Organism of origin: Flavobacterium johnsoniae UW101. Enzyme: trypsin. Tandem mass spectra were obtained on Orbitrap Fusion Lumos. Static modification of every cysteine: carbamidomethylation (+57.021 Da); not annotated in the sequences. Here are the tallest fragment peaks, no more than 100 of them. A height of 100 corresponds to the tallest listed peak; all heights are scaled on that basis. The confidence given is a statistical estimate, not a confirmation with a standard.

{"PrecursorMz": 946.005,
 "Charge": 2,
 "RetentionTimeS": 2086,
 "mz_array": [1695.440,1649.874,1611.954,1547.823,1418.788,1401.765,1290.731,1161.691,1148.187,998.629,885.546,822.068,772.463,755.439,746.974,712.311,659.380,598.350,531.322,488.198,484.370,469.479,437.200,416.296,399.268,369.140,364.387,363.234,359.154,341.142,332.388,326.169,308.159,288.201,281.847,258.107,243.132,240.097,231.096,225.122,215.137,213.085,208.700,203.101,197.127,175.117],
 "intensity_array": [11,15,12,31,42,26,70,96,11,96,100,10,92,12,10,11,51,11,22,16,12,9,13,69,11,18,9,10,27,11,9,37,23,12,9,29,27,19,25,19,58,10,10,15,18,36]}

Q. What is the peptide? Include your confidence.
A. ELTEQEYLLLQDKIR 99%

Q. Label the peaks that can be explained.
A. y1 = 175.117 | int. TE-28 = 203.101 | int. TE-18 = 213.085 | a2 = 215.137 | b2-18 = 225.122 | int. TE = 231.096 | int. EQ-18 = 240.097 | b2 = 243.132 | int. EQ = 258.107 | y2 = 288.201 | b3-18 = 326.169 | int. TEQ-18 = 341.142 | int. TEQ = 359.154 | y3-17 = 399.268 | y3 = 416.296 | int. TEQE = 488.198 | y4 = 531.322 | y5 = 659.380 | b6-18 = 712.311 | y6-17 = 755.439 | y6 = 772.463 | y7 = 885.546 | y8 = 998.629 | y9 = 1161.691 | y10 = 1290.731 | y11-17 = 1401.765 | y11 = 1418.788 | y12 = 1547.823

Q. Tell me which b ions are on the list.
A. b2.